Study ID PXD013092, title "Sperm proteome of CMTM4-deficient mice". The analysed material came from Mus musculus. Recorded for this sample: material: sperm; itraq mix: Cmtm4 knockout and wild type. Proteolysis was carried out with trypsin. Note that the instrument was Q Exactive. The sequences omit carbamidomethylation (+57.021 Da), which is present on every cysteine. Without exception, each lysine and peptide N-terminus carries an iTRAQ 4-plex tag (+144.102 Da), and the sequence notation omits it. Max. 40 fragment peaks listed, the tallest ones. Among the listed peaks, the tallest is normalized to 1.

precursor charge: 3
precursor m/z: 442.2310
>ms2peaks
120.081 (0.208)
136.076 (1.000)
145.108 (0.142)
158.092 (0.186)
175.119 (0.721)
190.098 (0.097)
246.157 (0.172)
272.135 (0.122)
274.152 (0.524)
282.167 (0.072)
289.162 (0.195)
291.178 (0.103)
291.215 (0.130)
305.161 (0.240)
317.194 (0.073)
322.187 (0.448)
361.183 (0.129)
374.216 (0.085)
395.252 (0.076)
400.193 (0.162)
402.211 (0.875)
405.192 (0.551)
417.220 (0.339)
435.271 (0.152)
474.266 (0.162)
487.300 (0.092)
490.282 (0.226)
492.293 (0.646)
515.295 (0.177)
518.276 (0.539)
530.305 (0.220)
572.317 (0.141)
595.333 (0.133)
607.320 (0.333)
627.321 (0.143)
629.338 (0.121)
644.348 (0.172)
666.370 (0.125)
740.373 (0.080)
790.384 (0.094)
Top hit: EMLYNLQNR [99%]
Modified residues: only the fixed ones; Calculated mass: 1323.6727 Da; Mass error: -1.2 ppm; Share of listed intensity explained: 54%; Backbone bonds with an ion: 8 of 8; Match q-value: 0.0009; Organism: Mus musculus; Neutral mass: 1323.671 Da
Matched peaks: imm(Y) at 136.076 | tag ion at 145.108 | y1-NH3 at 158.092 | y1 at 175.119 | a1 at 246.157 | y2-NH3 at 272.135 | b1 at 274.152 | y2 at 289.162 | y3-NH3 at 400.193 | b2 at 405.192 | y3 at 417.220 | a3 at 490.282 | b3 at 518.276 | y4 at 530.305 | y5-NH3 at 627.321 | y5 at 644.348 | y6-NH3 at 790.384